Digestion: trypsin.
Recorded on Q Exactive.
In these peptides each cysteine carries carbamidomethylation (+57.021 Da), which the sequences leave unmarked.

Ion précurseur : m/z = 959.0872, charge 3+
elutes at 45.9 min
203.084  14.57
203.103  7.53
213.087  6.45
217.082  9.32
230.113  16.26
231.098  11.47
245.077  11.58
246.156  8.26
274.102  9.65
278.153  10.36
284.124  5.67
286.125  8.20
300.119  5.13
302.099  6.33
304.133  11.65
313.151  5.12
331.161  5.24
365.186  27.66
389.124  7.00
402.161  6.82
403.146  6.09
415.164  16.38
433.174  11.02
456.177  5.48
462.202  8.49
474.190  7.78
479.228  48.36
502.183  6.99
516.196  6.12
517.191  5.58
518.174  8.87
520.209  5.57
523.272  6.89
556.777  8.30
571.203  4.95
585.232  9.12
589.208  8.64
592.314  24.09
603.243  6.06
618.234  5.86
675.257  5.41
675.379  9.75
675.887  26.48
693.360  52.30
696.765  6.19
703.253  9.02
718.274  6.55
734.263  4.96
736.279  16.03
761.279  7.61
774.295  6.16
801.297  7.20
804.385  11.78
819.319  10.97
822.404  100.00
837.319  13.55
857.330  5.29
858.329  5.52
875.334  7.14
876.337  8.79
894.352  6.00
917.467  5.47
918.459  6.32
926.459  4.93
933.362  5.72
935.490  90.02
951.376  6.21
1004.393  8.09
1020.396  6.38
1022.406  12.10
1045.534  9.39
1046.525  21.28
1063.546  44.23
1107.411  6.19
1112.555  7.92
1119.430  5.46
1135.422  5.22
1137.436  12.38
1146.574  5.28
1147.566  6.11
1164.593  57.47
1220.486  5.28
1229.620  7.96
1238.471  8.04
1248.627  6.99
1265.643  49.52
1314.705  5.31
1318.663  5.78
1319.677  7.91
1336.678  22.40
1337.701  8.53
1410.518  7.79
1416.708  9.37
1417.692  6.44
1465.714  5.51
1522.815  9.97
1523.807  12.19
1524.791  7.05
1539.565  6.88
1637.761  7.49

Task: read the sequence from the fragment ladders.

With a charge of 3+, the precursor at m/z 959.0872 amounts to 2874.240 Da as a neutral molecule.

y series, read from the C-terminus, starting from water plus a proton (19.018):
y2 278.153: +259.135 = maybe K + M; order not shown
y3 365.186: +87.033 = S
y4 479.228: +114.042 = N
y5 592.314: +113.086 = L/I
y6 693.360: +101.046 = T
y7 822.404: +129.044 = E
y8 935.490: +113.086 = L/I
y9 1063.546: +128.056 = Q
y10 1164.593: +101.047 = T
y11 1265.643: +101.050 = T
y12 1336.678: +71.035 = A
y13 1465.714: +129.036 = E
y15 1637.761: +172.047 = maybe D + G; order not shown
Difference between MH+ and the last y ion: 1237.49 = a gap that this step does not resolve

b-ion series, N-terminus onward, starting at 1.007 (a proton):
b2 203.084: +202.077 = maybe A + M, or D + S, or T + T; order not shown
b3 304.133: +101.049 = T
b4 433.174: +129.041 = E
b5 520.209: +87.035 = S
b7 736.279: +216.070 = maybe D + T, or E + S; order not shown
b8 837.319: +101.040 = T
b9 894.352: +57.033 = G
b10 951.376: +57.024 = G
b11 1022.406: +71.030 = A
b12 1137.436: +115.030 = D
b13 1238.471: +101.035 = T
b15 1410.518: +172.047 = maybe D + G; order not shown
b16 1539.565: +129.047 = E

That gives [gap 202.077]TES[gap 216.070]TGGADT[gap 172.047]EATTQLETLNS[gap 259.135]; these steps do not settle the rest. L = Leu or Ile.

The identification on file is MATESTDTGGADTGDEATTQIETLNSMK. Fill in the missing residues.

MA weighs 202.078, for the gap of 202.077.
TD weighs 216.075, for the gap of 216.070.
GD weighs 172.048, for the gap of 172.047.
MK weighs 259.135, for the gap of 259.135.
Total: 2874.238 Da calculated, 2874.240 Da from the precursor.

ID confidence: high, 99%
Peak labels: 203.084 [b2], 203.103 [int(TT)], 213.087 [int(TE-H2O)], 217.082 [int(ES)], 230.113 [int(TQ)], 231.098 [int(TE)], 245.077 [int(DE)], 274.102 [int(DTG)], 278.153 [y2], 286.125 [b3-H2O], 302.099 [int(GDE)], 304.133 [b3], 313.151 [int(TTQ-H2O)], 331.161 [int(TTQ)], 365.186 [y3], 403.146 [int(TGDE)], 415.164 [b4-H2O], 433.174 [b4], 462.202 [y4-NH3], 479.228 [y4], 520.209 [b5], 523.272 [y9-H2O(2+)], 592.314 [y5], 603.243 [b6-H2O], 693.360 [y6], 718.274 [b7-H2O], 736.279 [b7], 804.385 [y7-H2O], 819.319 [b8-H2O], 822.404 [y7], 837.319 [b8], 876.337 [b9-H2O], 894.352 [b9], 917.467 [y8-H2O], 918.459 [y8-NH3], 933.362 [b10-H2O], 935.490 [y8], 951.376 [b10], 1004.393 [b11-H2O], 1022.406 [b11], 1045.534 [y9-H2O], 1046.525 [y9-NH3], 1063.546 [y9], 1119.430 [b12-H2O], 1137.436 [b12], 1146.574 [y10-H2O], 1147.566 [y10-NH3], 1164.593 [y10], 1220.486 [b13-H2O], 1238.471 [b13], 1248.627 [y11-NH3], 1265.643 [y11], 1318.663 [y12-H2O], 1319.677 [y12-H2O isotope], 1336.678 [y12], 1410.518 [b15], 1465.714 [y13], 1539.565 [b16], 1637.761 [y15]